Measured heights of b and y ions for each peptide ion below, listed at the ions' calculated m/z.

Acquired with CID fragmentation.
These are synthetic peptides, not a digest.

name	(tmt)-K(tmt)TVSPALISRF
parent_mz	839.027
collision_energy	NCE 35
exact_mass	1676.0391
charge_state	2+
m/z,Relative intensity,label
322.187,0.02,y2
409.219,0.05,y3
486.318,0.01,b5^2
522.303,0.69,y4
578.379,1.00,b7^2
587.428,0.40,b1
635.388,0.51,y5
678.437,0.21,b9^2
688.476,0.22,b2
706.425,0.02,y6
756.487,0.93,b10^2
787.544,0.24,b3
803.477,0.27,y7
874.576,0.28,b4
890.509,0.23,y8
971.629,0.01,b5
989.578,0.18,y9
1042.666,0.16,b6
1090.625,0.55,y10
1155.750,0.27,b7
1268.834,0.20,b8
1355.866,0.06,b9
//

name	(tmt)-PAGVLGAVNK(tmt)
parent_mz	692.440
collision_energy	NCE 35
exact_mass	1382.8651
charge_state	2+
m/z,Relative intensity,label
327.223,0.01,b1
359.226,0.01,y5^2
376.276,0.22,y1
398.260,0.27,b2
455.282,0.51,b3
490.319,0.49,y2
554.350,0.78,b4
589.387,0.35,y3
660.424,0.34,y4
667.434,0.71,b5
717.446,1.00,y5
724.456,0.29,b6
795.493,0.43,b7
830.530,0.89,y6
894.561,0.34,b8
929.598,0.16,y7
986.620,0.45,y8
1008.604,0.17,b9
1057.657,0.14,y9
//

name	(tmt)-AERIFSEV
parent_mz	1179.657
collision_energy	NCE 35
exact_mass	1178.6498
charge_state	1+
m/z,Relative intensity,label
430.250,0.09,b2
586.351,0.18,b3
699.435,0.07,b4
750.414,0.57,y6
846.503,0.10,b5
879.457,0.05,y7
933.536,0.13,b6
1062.578,1.00,b7
//

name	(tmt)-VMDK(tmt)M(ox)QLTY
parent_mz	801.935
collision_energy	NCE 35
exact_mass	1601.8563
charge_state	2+
m/z,Relative intensity,label
283.129,0.01,y2
329.239,0.12,b1
460.279,0.05,b2
466.786,0.06,b4^2
540.303,0.11,b5^2
572.299,0.25,y7^2
575.306,0.97,b3
604.333,0.15,b6^2
660.875,0.57,b7^2
671.307,0.05,y5
711.398,1.00,b8^2
932.564,0.05,b4
1028.565,0.61,y6
1079.599,0.10,b5
1143.592,0.08,y7
1207.658,0.01,b6
1274.632,0.12,y8
//

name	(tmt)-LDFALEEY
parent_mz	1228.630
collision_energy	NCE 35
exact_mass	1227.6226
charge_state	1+
m/z,Relative intensity,label
343.254,0.01,b1
458.281,0.40,b2
605.350,0.27,b3
676.387,0.53,b4
789.471,0.53,b5
918.513,0.90,b6
1047.556,1.00,b7
//

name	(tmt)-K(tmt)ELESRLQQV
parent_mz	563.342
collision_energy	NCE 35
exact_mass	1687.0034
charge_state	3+
m/z,Relative intensity,label
294.218,0.11,b1^2
358.739,0.83,b2^2
415.281,0.33,b3^2
430.235,0.06,y7^2
479.802,1.00,b4^2
487.287,0.28,y4
523.318,0.11,b5^2
601.369,0.11,b6^2
657.911,0.22,b7^2
716.471,0.06,b2
721.940,0.28,b8^2
730.421,0.94,y6
785.969,0.17,b9^2
859.463,0.11,y7
972.547,0.22,y8
1101.590,0.06,y9
//

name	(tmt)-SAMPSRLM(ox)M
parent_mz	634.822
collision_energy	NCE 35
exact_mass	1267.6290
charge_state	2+
m/z,Relative intensity,label
430.237,0.50,b6^2
519.280,1.00,b3
560.296,1.00,b8^2
750.364,0.50,y6
//

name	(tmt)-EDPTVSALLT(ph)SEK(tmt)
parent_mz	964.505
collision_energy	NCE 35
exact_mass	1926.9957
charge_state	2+
m/z,Relative intensity,label
359.213,0.11,b1
376.276,0.35,y1
474.240,1.00,b2
500.270,0.04,y6^2
505.318,0.08,y2
535.788,0.02,y7^2
571.292,0.08,b3
579.304,0.04,y8^2
592.350,0.44,y3
672.340,0.07,b4
679.362,0.05,y10^2
727.889,0.07,y11^2
771.409,0.27,b5
773.364,0.12,y4
785.402,0.04,y12^2
858.441,0.16,b6
886.448,0.26,y5
929.478,0.18,b7
999.532,0.02,y6
1042.562,0.13,b8
1070.570,0.05,y7
1155.646,0.08,b9
1157.602,0.15,y8
1256.670,0.01,y9
1336.660,0.01,b10
1357.718,0.55,y10
1423.692,0.04,b11
1454.771,0.39,y11
1552.734,0.09,b12
1569.797,0.02,y12
//

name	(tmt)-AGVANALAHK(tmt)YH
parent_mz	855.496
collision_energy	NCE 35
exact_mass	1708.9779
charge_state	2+
m/z,Relative intensity,label
301.207,0.04,b1
319.140,0.02,y2
358.229,0.07,b2
457.297,0.15,b3
528.334,0.09,b4
627.351,0.02,y9^2
642.377,0.19,b5
676.398,0.22,y3
696.430,0.84,b10^2
705.396,0.07,y11^2
713.414,0.29,b6
777.961,1.00,b11^2
813.457,0.24,y4
826.498,0.28,b7
884.494,0.18,y5
897.536,0.27,b8
997.578,0.12,y6
1034.594,0.15,b9
1068.615,0.09,y7
1182.658,0.10,y8
1253.695,0.14,y9
1352.764,0.02,y10
1391.852,0.02,b10
1409.785,0.07,y11
1554.916,0.09,b11
//

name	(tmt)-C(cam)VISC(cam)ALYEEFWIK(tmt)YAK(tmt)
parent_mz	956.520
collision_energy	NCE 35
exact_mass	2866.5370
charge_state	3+
m/z,Relative intensity,label
376.276,0.34,y1
390.201,0.28,b1
447.313,0.21,y2
484.321,0.21,y4^2
489.269,0.34,b2
540.863,0.16,y5^2
602.353,0.31,b3
610.376,0.47,y3
633.902,0.21,y6^2
689.385,0.16,b4
707.437,0.53,y7^2
771.958,0.43,y8^2
836.479,0.17,y9^2
849.416,0.17,b5
918.011,0.34,y10^2
920.453,0.53,b6
967.634,0.50,y4
974.553,0.17,y11^2
1010.071,0.10,y12^2
1033.537,0.59,b7
1080.718,0.34,y5
1090.087,0.17,y13^2
1129.591,1.00,b14^2
1133.603,0.78,y14^2
1190.145,0.38,y15^2
1196.600,0.26,b8
1211.123,0.67,b15^2
1239.679,0.40,y16^2
1246.642,0.59,b16^2
1266.797,0.33,y6
1325.643,0.28,b9
1413.866,0.10,y7
1454.686,0.22,b10
1542.908,0.05,y8
1601.754,0.10,b11
1671.951,0.05,y9
1787.833,0.05,b12
1835.014,0.03,y10
1900.917,0.09,b13
//

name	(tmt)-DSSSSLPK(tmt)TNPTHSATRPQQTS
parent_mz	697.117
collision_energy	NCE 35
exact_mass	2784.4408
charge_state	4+
m/z,Relative intensity,label
335.156,0.02,y3
345.197,0.04,b1
371.520,0.01,y10^3
432.229,0.01,b2
437.553,0.01,y12^3
519.261,0.05,b3
556.776,0.20,y10^2
560.267,0.08,y5
604.328,0.26,b13^3
606.293,0.06,b4
607.300,0.02,y11^2
628.336,0.06,y15^3
630.864,0.12,b8^2
633.339,0.18,b14^3
655.826,0.21,y12^2
657.018,0.14,b15^3
660.687,0.15,y16^3
681.387,0.23,b9^2
712.847,0.02,y13^2
716.369,0.06,y6
727.392,0.02,y18^3
738.409,1.00,b10^2
742.734,0.11,b17^3
763.371,0.02,y14^2
775.085,0.03,b18^3
785.414,0.02,y20^3
786.935,0.05,b11^2
806.409,0.19,b6
814.424,0.09,y21^3
817.416,0.29,y7
837.459,0.88,b12^2
860.457,0.24,b20^3
888.453,0.28,y8
894.140,0.04,b21^3
905.989,0.03,b13^2
942.000,0.02,y15^2
975.485,0.51,y9
985.023,0.03,b15^2
990.527,0.13,y16^2
1035.547,0.01,b16^2
1112.544,0.18,y10
1113.598,0.11,b17^2
1213.592,0.02,y11
1310.645,0.02,y12
//

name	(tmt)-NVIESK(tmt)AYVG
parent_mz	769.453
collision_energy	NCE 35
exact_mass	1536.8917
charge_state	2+
m/z,Relative intensity,label
344.213,0.13,b1
443.282,0.15,b2
556.366,0.11,b3
565.353,0.22,b6^2
600.871,0.27,b7^2
682.403,1.00,b8^2
685.408,0.15,b4
731.937,0.76,b9^2
853.498,0.15,y6
982.541,0.13,y7
1095.625,0.18,y8
1194.693,0.07,y9
1363.799,0.02,b8
//

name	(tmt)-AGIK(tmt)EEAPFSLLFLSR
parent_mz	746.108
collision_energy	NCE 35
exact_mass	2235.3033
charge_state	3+
m/z,Relative intensity,label
262.151,0.01,y2
301.207,0.05,b1
358.229,0.06,b2
375.235,0.02,y3
414.789,0.09,b4^2
471.313,0.05,b3
479.310,0.19,b5^2
522.303,0.09,y4
540.316,0.01,y9^2
543.832,1.00,b6^2
579.350,0.77,b7^2
627.877,0.04,b8^2
635.388,0.07,y5
701.411,0.19,b9^2
801.469,0.43,b11^2
828.571,0.01,b4
835.504,0.13,y7
858.011,0.53,b12^2
883.506,0.16,y13^2
931.545,0.24,b13^2
940.048,0.04,y14^2
957.613,0.02,b5
968.559,0.27,y15^2
982.572,0.06,y8
988.087,0.06,b14^2
1031.603,0.16,b15^2
1079.625,0.47,y9
1086.656,0.04,b6
1150.662,0.22,y10
1157.693,0.07,b7
1279.704,0.07,y11
1408.747,0.03,y12
//